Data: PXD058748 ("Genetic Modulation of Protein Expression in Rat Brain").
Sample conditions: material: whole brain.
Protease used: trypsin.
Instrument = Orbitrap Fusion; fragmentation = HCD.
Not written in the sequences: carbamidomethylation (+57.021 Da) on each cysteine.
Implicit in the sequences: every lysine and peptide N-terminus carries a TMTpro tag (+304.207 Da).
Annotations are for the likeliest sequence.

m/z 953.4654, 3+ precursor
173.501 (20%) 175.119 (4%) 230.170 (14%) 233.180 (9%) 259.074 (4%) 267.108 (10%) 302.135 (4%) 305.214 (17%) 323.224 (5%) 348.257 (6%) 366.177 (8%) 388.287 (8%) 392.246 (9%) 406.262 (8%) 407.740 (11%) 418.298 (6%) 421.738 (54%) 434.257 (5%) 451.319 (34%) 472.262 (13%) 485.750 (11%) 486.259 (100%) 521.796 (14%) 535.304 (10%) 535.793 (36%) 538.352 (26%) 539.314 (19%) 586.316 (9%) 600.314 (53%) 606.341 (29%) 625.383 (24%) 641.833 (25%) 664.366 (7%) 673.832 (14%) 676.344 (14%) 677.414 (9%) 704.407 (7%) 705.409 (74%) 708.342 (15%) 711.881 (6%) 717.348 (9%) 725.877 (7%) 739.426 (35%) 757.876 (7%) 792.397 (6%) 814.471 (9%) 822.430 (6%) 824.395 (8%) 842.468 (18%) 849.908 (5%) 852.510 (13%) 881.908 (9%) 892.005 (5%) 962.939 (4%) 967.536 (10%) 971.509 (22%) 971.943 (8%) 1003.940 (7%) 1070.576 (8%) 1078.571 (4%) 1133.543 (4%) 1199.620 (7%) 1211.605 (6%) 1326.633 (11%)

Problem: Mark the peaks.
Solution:
| m/z | ion |
|---|---|
| 451.319 | y1 |
| 538.352 | y2 |
| 625.383 | y3 |
| 739.426 | y4 |
| 852.510 | y5 |
| 967.536 | y6 |
| 1211.605 | y8 |
| 1326.633 | y9 |
| 406.262 | b1 |
| 535.304 | b2 |
| 606.341 | b3 |
| 705.409 | b4 |
| 842.468 | b5 |
| 421.738 | b5(2+) |
| 971.509 | b6 |
| 486.259 | b6(2+) |
| 1070.576 | b7 |
| 535.793 | b7(2+) |
| 1199.620 | b8 |
| 600.314 | b8(2+) |
| 673.832 | b9(2+) |
| 717.348 | b10(2+) |
| 824.395 | b12(2+) |
| 881.908 | b13(2+) |
| 1003.940 | b15(2+) |
| 1078.571 | y7-H2O |
| 708.342 | b10-H2O(2+) |
| 757.876 | b11-H2O(2+) |
| 677.414 | a4 |
| 814.471 | a5 |
| 267.108 | int(HE) |
| 302.135 | int(SVD) |
| 366.177 | int(VHE) |
| 305.214 | cleaved tag |

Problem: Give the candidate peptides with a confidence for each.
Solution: TEAVHEVEM[+15.9949]SVDDEDINSSK (0.99)

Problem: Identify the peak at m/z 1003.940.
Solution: The ion observed at m/z 1003.940 is b15(2+). It represents the first 15 residues (TEAVHEVEMSVDDED), charge 2+.

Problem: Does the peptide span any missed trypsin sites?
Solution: No missed sites.